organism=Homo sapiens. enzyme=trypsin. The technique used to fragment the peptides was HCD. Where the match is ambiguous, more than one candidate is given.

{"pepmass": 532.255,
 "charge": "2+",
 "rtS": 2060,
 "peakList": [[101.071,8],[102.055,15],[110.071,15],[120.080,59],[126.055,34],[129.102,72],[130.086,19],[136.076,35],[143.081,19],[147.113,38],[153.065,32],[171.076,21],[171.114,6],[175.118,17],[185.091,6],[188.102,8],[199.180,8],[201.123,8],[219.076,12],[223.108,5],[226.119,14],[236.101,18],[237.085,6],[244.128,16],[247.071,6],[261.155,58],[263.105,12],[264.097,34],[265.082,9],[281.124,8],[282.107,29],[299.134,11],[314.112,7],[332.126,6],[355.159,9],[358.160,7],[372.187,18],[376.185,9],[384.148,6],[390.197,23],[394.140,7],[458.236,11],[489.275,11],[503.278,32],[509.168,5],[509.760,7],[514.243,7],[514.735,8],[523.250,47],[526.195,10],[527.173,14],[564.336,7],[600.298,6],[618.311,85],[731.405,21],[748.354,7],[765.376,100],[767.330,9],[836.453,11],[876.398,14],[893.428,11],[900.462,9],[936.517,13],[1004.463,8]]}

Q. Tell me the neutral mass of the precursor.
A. Using (m/z − 1.00728) × 2, the mass is 1062.495 Da.

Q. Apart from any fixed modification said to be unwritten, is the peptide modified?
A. Yes. On the peptide: acetylation on the N-terminus.

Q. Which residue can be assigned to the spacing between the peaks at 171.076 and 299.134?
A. Peak-to-peak difference 128.058; matches glutamine (Q), residue mass 128.059.

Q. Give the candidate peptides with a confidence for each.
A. [+42.0106]-QQFDLENK, very strong

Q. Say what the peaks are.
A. {"101.071": "imm Q", "102.055": "imm E", "120.080": "imm F", "129.102": "y1-H2O", "130.086": "y1-NH3", "143.081": "a1", "147.113": "y1", "171.076": "b1", "244.128": "y2-NH3", "261.155": "y2", "281.124": "b2-H2O", "282.107": "b2-NH3", "299.134": "b2", "358.160": "int DLE", "372.187": "y3-H2O", "376.185": "int FDL", "390.197": "y3", "503.278": "y4", "523.250": "prec-H2O^2", "600.298": "y5-H2O", "618.311": "y5", "748.354": "y6-NH3", "765.376": "y6", "893.428": "y7"}